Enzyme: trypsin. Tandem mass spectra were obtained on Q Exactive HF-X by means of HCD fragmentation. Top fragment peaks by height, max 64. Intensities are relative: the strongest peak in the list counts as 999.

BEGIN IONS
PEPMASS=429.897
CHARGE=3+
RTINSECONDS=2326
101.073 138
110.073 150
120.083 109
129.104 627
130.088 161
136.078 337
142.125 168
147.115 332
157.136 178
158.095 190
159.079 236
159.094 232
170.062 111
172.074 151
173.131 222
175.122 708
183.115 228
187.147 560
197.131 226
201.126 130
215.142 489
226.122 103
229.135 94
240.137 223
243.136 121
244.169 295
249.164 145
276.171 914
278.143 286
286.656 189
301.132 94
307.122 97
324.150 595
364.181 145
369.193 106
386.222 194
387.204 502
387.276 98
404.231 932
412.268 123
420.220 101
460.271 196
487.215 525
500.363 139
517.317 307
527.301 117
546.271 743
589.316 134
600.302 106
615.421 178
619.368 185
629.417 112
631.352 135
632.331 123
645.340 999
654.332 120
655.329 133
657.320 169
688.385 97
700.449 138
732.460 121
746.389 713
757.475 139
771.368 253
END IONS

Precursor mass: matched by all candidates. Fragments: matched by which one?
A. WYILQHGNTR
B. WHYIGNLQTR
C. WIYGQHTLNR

WHYIGNLQTR, listed as B. b and y ions that find a matching peak: 2 for A, 10 for B and 1 for C.

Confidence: confident
Explained peaks: 101.073 (imm. Q), 110.073 (imm. H), 136.078 (imm. Y), 158.095 (y1-NH3), 159.094 (imm. W), 175.122 (y1), 276.171 (y2), 324.150 (b2), 386.222 (y3-H2O), 387.204 (y3-NH3), 404.231 (y3), 487.215 (b3), 517.317 (y4), 600.302 (b4), 657.320 (b5), 688.385 (y6), 771.368 (b6)